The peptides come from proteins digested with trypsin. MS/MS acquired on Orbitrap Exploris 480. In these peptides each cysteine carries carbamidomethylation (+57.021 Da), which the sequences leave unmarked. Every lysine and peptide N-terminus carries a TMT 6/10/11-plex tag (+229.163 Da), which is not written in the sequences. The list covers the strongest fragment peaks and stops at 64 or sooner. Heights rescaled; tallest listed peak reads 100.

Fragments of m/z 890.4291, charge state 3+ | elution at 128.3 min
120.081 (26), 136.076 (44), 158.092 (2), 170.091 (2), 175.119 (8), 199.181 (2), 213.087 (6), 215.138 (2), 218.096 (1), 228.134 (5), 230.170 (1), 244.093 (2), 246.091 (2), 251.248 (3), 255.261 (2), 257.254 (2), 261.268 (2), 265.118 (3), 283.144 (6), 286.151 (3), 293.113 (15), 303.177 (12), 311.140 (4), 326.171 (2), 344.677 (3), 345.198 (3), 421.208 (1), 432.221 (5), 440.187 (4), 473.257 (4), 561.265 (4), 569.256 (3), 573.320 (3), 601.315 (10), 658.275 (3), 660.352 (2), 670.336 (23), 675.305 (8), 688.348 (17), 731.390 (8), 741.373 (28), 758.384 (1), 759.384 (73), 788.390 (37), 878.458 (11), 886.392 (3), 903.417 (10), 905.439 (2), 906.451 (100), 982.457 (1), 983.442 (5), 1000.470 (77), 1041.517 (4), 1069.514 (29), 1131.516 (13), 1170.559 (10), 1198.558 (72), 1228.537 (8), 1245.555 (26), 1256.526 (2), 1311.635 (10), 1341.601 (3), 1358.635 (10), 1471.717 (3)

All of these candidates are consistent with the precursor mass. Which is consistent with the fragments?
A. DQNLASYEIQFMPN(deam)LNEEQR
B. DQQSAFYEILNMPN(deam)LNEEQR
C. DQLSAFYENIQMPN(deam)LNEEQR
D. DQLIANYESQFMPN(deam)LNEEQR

(B)

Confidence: 99%
Annotated peaks: 175.119 = y1 +R, 303.177 = y2 +Q, 432.221 = y3 +E, 561.265 = y4 +E, 675.305 = y5 +N, 788.390 = y6 +L, 903.417 = y7 +N(deam), 1000.470 = y8 +P, 1131.516 = y9 +M, 1245.555 = y10 +N, 1358.635 = y11 +L, 1471.717 = y12 +I, 345.198 = b1 +D, 473.257 = b2 +Q, 601.315 = b3 +Q, 688.348 = b4 +S, 759.384 = b5 +A, 906.451 = b6 +F, 1069.514 = b7 +Y, 1198.558 = b8 +E, 1311.635 = b9 +I, 158.092 = y1-NH3, 286.151 = y2-NH3, 658.275 = y5-NH3, 886.392 = y7-NH3, 982.457 = y8-H2O, 983.442 = y8-NH3, 1228.537 = y10-NH3, 1341.601 = y11-NH3, 670.336 = b4-H2O, 741.373 = b5-H2O, 573.320 = a3, 660.352 = a4, 731.390 = a5, 878.458 = a6, 1041.517 = a7, 1170.559 = a8, 213.087 = int. PN(deam), 218.096 = int. NM-CO, 228.134 = int. LN, 244.093 = int. NE, 246.091 = int. NM, 265.118 = int. YE-CO, 283.144 = int. FY-CO, 293.113 = int. YE, 311.140 = int. FY, 326.171 = int. PN(deam)L, 569.256 = int. PN(deam)LNE, 120.081 = Imm-F, 136.076 = Imm-Y, 230.170 = tag ion